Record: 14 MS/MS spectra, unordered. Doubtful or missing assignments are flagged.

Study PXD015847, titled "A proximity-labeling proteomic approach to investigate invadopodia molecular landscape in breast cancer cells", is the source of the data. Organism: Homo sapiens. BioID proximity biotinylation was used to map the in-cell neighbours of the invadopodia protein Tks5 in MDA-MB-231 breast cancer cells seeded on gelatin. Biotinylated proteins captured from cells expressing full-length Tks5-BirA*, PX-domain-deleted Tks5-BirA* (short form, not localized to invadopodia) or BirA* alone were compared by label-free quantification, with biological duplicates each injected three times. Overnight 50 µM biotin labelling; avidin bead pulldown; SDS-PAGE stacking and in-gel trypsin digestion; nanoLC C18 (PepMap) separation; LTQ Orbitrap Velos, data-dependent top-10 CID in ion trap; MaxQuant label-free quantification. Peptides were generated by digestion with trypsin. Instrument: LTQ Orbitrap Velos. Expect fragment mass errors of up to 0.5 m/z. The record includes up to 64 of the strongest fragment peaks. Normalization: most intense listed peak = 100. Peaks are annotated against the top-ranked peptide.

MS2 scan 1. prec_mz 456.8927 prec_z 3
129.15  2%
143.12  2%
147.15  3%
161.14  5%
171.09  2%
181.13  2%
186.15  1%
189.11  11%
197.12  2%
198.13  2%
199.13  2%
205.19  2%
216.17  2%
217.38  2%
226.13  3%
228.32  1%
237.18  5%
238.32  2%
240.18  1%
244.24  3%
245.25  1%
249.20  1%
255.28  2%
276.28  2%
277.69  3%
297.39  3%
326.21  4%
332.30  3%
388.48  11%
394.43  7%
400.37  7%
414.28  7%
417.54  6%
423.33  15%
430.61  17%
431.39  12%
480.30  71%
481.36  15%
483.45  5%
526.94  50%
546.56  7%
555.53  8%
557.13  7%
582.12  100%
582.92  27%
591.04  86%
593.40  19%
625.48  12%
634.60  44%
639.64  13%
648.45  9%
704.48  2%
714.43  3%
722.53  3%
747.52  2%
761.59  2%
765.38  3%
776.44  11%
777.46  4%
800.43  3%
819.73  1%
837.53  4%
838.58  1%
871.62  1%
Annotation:
147.15  y1
276.28  y2
423.33  y3
480.30  y4
593.40  y5
297.39  y5^2
722.53  y6
837.53  y7
483.45  y8^2
526.94  y9^2
591.04  y10^2
634.60  y11^2
189.11  b2
776.44  b7
625.48  y11-H2O^2
161.14  a2
388.48  y10-H2O^3 or b7^2
481.36  y4 M+1
777.46  b7 M+1
838.58  y7 M+1
Candidate sequences:
* TSQSKDEIGFEK: 99%
Mass error: -0.4 ppm
Explained intensity: 56%
Bonds covered: 11 of 11
Protein's organism: Homo sapiens
Order not shown by the fragments: none

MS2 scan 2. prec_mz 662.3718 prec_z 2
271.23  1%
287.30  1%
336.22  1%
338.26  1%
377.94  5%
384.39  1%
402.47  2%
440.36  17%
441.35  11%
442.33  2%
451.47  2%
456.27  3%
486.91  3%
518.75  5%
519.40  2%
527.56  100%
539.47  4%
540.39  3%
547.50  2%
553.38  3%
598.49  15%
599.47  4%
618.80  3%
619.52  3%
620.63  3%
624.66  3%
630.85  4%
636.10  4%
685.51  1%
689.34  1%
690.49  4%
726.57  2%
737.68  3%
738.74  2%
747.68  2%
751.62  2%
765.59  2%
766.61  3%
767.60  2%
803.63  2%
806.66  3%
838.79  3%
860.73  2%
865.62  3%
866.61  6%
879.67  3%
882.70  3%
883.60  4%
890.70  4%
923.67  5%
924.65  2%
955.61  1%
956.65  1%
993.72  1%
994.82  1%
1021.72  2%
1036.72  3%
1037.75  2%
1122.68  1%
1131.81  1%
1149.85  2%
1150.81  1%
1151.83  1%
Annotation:
598.49  y5
377.94  y6^2
883.60  y7
527.56  y9^2
1149.85  b10
737.68  y6-NH3
865.62  y7-H2O
866.61  y7-NH3
923.67  y8-NH3
1036.72  y9-NH3
599.47  y5 M+1
738.74  y6-NH3 M+1
924.65  y8-NH3 M+1
1037.75  y9-NH3 M+1
Candidate sequences:
* (ac)-IDLGERPVVQR: 85%
Mass error: -1.2 ppm
Explained intensity: 53%
Bonds covered: 5 of 10
Protein's organism: Homo sapiens
Order not shown by the fragments: I1-D2, L3-G4, P7-Q10

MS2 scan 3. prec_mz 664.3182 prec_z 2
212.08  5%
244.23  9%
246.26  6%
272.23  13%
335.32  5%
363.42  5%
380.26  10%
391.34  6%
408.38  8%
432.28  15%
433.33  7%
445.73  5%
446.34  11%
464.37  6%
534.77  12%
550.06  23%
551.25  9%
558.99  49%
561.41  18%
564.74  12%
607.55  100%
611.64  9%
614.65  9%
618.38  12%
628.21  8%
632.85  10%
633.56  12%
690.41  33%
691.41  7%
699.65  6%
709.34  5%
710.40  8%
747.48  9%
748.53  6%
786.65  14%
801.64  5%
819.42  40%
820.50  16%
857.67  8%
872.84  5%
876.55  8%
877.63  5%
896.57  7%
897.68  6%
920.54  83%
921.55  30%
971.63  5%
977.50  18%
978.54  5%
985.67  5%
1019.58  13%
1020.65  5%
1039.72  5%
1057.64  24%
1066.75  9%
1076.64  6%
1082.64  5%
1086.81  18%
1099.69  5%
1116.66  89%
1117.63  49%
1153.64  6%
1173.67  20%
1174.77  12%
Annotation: none made
Candidate sequences: none found

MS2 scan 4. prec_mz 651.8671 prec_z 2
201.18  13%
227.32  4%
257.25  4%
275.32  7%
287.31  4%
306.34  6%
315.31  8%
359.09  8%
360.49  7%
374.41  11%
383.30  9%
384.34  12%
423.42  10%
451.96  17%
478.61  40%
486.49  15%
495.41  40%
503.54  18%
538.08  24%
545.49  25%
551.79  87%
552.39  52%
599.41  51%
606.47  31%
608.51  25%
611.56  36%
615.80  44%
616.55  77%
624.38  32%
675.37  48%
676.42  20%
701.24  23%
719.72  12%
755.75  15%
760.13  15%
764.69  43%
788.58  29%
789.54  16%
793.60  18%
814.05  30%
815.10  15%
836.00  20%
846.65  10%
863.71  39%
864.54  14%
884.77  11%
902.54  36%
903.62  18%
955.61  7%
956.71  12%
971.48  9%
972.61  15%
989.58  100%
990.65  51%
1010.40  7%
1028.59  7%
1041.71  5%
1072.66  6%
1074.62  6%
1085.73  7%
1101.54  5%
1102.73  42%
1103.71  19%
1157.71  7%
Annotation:
275.32  y2
374.41  y3
675.37  y5
788.58  y6
902.54  y7
451.96  y7^2
989.58  y8
495.41  y8^2
1102.73  y9
551.79  y9^2
608.51  y10^2
201.18  b2
1028.59  b9
257.25  y2-H2O
971.48  y8-H2O
972.61  y8-NH3
1085.73  y9-NH3
383.30  b4-H2O
676.42  y5 M+1
789.54  y6 M+1
903.62  y7 M+1
990.65  y8 M+1
1103.71  y9 M+1
Candidate sequences:
* SLLSNLD(cam)EVKK: 70%

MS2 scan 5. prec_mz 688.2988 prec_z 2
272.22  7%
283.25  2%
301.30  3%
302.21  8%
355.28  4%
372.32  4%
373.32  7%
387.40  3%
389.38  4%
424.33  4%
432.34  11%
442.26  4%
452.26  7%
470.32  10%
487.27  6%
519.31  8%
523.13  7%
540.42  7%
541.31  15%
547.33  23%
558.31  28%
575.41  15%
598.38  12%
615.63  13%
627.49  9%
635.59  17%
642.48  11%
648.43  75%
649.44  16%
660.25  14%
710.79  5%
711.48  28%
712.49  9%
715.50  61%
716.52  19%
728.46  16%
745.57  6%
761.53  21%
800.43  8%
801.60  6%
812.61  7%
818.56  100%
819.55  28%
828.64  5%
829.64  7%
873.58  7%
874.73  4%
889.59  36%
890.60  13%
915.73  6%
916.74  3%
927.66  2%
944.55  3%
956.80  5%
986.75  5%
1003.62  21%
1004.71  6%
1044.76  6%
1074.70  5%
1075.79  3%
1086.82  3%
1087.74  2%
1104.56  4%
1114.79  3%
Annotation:
272.22  y2
432.34  y3
547.33  y4
648.43  y5
761.53  y6
818.56  y7
889.59  y8
1003.62  y9
1074.70  y10
302.21  b3
373.32  b4
487.27  b5
558.31  b6
728.46  b8
829.64  b9
944.55  b10
1104.56  b11
800.43  y7-H2O
355.28  b4-H2O
470.32  b5-NH3
540.42  b6-H2O
541.31  b6-NH3
598.38  b7-NH3
711.48  b8-NH3
649.44  y5 M+1
712.49  b8-NH3 M+1
819.55  y7 M+1
890.60  y8 M+1
1004.71  y9 M+1
1075.79  y10 M+1
Candidate sequences:
* DADANAGLTS(fo)C(cam)PR: 90%
Mass error: -0.3 ppm
Explained intensity: 66%
Bonds covered: 9 of 12
Protein's organism: Homo sapiens
Order not shown by the fragments: D1-D3, P12-R13

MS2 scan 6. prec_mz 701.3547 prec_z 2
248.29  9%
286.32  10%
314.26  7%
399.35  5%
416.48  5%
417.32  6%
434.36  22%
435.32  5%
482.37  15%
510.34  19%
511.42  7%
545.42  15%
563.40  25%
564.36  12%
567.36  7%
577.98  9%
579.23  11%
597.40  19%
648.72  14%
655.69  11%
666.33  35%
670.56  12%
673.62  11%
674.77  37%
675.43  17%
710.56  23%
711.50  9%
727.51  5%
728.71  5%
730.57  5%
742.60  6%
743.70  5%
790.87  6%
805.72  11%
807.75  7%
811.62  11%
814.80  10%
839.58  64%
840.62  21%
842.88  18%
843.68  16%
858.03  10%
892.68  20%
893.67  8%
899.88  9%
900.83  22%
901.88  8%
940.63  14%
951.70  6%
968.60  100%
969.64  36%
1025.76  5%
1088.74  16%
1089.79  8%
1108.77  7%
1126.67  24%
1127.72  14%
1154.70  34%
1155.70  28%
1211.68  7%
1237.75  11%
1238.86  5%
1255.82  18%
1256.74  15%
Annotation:
248.29  y2
434.36  y3
563.40  y4
892.68  y7
1088.74  y9
314.26  b2
510.34  b4
597.40  b5
710.56  b6
839.58  b7
968.60  b8
1154.70  b9
577.98  b9^2
1255.82  b10
416.48  y3-H2O
417.32  y3-NH3
675.43  y5-NH3
951.70  b8-NH3
1237.75  b10-H2O
286.32  a2
482.37  a4
811.62  a7
940.63  a8
1126.67  a9
435.32  y3 M+1
511.42  b4 M+1
564.36  y4 M+1
711.50  b6 M+1
840.62  b7 M+1
893.67  y7 M+1
969.64  b8 M+1
1089.79  y9 M+1
1155.70  b9 M+1
1256.74  b10 M+1
Candidate sequences:
* (fo)-REPVSLEEWTK: 80%

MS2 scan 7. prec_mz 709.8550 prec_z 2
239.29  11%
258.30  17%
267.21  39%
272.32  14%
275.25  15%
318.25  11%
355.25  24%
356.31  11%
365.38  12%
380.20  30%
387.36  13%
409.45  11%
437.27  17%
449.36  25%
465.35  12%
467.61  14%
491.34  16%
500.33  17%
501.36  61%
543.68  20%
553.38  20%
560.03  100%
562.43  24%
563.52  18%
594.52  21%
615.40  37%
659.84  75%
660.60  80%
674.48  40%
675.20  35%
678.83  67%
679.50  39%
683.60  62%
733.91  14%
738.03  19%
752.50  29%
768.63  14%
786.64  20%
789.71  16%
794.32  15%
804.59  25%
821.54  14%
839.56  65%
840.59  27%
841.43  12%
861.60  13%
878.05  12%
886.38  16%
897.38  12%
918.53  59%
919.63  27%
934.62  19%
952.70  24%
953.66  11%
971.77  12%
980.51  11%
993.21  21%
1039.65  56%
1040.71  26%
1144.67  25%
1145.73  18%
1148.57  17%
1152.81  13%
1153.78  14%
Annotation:
275.25  y2
501.36  y4
615.40  y5
752.50  y6
839.56  y7
952.70  y8
1039.65  y9
1152.81  y10
267.21  b2
380.20  b3
804.59  b7
918.53  b8
1144.67  b10
258.30  y2-NH3
821.54  y7-H2O
934.62  y8-H2O
449.36  b4-H2O
562.43  b5-H2O
239.29  a2
840.59  y7 M+1
919.63  b8 M+1
953.66  y8 M+1
1040.71  y9 M+1
1145.73  b10 M+1
Candidate sequences:
* (fo)-THLSLSHNPEQK: 85%
Mass error: +0.3 ppm
Explained intensity: 41%
Bonds covered: 8 of 11
Protein's organism: Homo sapiens
Order not shown by the fragments: T1-H2, P9-E10, Q11-K12

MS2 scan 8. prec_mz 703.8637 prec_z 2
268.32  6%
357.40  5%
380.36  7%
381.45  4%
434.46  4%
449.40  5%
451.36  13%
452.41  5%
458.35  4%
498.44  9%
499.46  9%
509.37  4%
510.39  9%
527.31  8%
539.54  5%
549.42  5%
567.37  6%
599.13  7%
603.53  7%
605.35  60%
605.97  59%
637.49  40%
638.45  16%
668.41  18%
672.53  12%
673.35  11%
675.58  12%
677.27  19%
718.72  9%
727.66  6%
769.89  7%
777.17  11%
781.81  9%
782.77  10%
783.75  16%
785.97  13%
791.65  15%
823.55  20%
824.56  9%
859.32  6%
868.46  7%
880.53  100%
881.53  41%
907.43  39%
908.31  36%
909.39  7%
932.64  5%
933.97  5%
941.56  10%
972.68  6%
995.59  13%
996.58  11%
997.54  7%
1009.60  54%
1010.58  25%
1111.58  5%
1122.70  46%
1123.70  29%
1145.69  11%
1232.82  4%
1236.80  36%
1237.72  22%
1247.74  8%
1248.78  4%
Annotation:
451.36  y3
637.49  y4
823.55  y5
880.53  y6
1009.60  y7
1122.70  y8
1236.80  y9
527.31  b4
1232.82  b9
434.46  y3-NH3
268.32  b2-NH3
380.36  b3-H2O
509.37  b4-H2O
510.39  b4-NH3
567.37  b5-NH3
452.41  y3 M+1
638.45  y4 M+1
824.56  y5 M+1
881.53  y6 M+1
1010.58  y7 M+1
1123.70  y8 M+1
1237.72  y9 M+1
Candidate sequences:
* (ac)-KNLEGWWYIR: 90%
Mass error: -1.0 ppm
Explained intensity: 49%
Bonds covered: 8 of 9
Protein's organism: Homo sapiens
Order not shown by the fragments: Y8-I9

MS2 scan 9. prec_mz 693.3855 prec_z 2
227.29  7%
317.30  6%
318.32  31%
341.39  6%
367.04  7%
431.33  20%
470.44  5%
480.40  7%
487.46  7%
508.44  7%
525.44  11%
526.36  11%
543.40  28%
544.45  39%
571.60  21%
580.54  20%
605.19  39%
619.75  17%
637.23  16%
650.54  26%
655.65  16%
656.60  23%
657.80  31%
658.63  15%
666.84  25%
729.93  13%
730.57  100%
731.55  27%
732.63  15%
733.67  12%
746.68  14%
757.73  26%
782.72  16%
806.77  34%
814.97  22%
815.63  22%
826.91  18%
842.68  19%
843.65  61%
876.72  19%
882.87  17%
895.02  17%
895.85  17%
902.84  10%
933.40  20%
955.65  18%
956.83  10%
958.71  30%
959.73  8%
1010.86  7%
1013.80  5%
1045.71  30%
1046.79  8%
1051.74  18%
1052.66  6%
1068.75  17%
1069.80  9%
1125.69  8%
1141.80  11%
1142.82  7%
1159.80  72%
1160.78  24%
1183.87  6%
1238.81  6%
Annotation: none made
Candidate sequences: none found

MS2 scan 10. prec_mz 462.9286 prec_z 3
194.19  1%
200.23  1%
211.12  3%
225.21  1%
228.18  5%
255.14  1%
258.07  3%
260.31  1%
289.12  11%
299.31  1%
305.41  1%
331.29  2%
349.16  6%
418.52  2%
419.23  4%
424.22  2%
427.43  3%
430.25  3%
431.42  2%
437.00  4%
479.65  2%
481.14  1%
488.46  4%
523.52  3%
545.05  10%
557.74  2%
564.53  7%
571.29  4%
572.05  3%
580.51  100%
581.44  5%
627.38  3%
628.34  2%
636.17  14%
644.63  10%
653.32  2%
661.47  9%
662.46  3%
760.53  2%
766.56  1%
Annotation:
419.23  y3
661.47  y5
488.46  y8^2
545.05  y9^2
580.51  y10^2
644.63  y11^2
228.18  b2
627.38  b6
211.12  b2-NH3
662.46  y5 M+1
Candidate sequences:
* VQALNTVNQSK(cam)K: 65%
* VQALNTVNQSKK(cam): 5%

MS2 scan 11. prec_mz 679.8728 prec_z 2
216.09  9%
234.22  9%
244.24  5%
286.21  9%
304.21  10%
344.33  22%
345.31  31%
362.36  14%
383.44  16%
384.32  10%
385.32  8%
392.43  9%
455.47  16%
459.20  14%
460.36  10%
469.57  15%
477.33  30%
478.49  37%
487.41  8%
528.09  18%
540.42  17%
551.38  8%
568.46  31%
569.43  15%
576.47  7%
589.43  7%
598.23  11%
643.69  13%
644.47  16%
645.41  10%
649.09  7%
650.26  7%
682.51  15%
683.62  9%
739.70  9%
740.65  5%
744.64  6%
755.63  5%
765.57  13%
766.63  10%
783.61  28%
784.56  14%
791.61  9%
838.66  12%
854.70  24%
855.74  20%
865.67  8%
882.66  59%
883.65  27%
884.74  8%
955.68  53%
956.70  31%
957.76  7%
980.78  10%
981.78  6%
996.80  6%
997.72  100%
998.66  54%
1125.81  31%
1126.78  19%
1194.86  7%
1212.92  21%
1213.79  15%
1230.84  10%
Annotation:
234.22  y2
362.36  y3
477.33  y4
576.47  y5
791.61  y7
455.47  b4
568.46  b5
682.51  b6
783.61  b7
392.43  b7^2
882.66  b8
997.72  b9
1125.81  b10
1212.92  b11
344.33  y3-H2O
345.31  y3-NH3
551.38  b5-NH3
765.57  b7-H2O
865.67  b8-NH3
1194.86  b11-H2O
540.42  a5
755.63  a7
854.70  a8
569.43  b5 M+1
683.62  b6 M+1
784.56  b7 M+1
883.65  b8 M+1
998.66  b9 M+1
1126.78  b10 M+1
1213.79  b11 M+1
Candidate sequences:
* RVQALNTVN(deam)QSK: 98%
Mass error: -0.2 ppm
Explained intensity: 61%
Bonds covered: 8 of 11
Protein's organism: Homo sapiens
Order not shown by the fragments: R1-A4

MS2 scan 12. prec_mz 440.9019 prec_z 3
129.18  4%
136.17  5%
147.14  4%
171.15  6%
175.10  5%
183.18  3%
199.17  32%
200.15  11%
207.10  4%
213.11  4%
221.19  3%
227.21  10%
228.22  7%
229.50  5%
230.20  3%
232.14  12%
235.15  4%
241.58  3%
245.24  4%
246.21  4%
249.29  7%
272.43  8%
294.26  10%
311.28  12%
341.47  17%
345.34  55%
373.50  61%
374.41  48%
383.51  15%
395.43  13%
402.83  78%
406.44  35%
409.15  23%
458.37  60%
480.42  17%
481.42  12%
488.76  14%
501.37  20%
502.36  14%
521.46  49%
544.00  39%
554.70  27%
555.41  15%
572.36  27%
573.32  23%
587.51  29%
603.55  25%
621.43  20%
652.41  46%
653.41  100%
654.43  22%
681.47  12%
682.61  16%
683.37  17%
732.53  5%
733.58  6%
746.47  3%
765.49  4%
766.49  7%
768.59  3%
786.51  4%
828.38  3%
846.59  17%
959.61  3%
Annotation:
175.10  y1
232.14  y2
345.34  y3
458.37  y4
621.43  y5
129.18  b2^2
311.28  y5^2 or b3-NH3
136.17  imm. Y
Candidate sequences:
* QKADE(cam)AYLIGR: 20%
* QKAD(cam)EAYLIGR: 15%
* (cam)-QKADEAYLIGR: 10%
* QK(cam)ADEAYLIGR: 10%

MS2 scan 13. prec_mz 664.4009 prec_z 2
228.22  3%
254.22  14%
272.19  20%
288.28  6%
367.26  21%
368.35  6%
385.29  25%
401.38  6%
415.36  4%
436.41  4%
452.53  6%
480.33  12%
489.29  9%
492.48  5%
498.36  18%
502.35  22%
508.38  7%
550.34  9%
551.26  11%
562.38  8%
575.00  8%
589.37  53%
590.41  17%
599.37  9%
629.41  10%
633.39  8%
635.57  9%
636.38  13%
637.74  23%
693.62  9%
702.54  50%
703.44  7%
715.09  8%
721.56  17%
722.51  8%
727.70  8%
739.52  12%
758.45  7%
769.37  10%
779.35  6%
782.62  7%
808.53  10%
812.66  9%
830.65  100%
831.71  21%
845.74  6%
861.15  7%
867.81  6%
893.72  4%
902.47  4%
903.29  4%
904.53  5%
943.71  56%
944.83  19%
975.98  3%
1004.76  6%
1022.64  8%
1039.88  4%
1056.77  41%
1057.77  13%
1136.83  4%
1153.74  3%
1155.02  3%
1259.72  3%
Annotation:
288.28  y2
401.38  y3
502.35  y4
589.37  y5
702.54  y6
830.65  y7
943.71  y8
1056.77  y9
272.19  b2
385.29  b3
498.36  b4
739.52  b6
1153.74  b10
812.66  y7-H2O
254.22  b2-H2O
367.26  b3-H2O
480.33  b4-H2O
721.56  b6-H2O
808.53  b7-H2O
1022.64  b9-H2O
1136.83  b10-NH3
590.41  y5 M+1
703.44  y6 M+1
831.71  y7 M+1
944.83  y8 M+1
1057.77  y9 M+1
Candidate sequences:
* (ac)-TQLIQLSTLLR: 60%

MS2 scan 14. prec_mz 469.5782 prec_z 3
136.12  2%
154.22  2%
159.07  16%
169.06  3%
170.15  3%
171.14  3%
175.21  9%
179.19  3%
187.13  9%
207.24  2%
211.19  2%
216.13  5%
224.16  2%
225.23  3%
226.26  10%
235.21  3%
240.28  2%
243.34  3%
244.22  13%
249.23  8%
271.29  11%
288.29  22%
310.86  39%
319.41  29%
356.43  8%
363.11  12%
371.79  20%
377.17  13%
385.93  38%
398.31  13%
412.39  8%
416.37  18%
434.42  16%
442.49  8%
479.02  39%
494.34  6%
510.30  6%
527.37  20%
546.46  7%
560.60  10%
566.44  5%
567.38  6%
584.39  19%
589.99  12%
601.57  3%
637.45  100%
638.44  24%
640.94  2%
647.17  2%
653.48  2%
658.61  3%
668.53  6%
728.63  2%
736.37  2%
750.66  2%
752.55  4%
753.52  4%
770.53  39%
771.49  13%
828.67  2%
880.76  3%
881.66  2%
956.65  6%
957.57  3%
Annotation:
175.21  y1
288.29  y2
226.26  y3^2
637.45  y4
319.41  y4^2
412.39  y5^2
398.31  b3
527.37  b4
584.39  b5
770.53  b6
385.93  b6^2
956.65  b7
479.02  b7^2
560.60  b8^2
271.29  y2-NH3
510.30  b4-NH3
566.44  b5-H2O
567.38  b5-NH3
752.55  b6-H2O
136.12  imm. Y
159.07  imm. W
638.44  y4 M+1
771.49  b6 M+1
957.57  b7 M+1
Candidate sequences:
* (ac)-KNLEGWWYIR: 85%
Mass error: -1.1 ppm
Explained intensity: 64%
Bonds covered: 7 of 9
Protein's organism: Homo sapiens
Order not shown by the fragments: K1-L3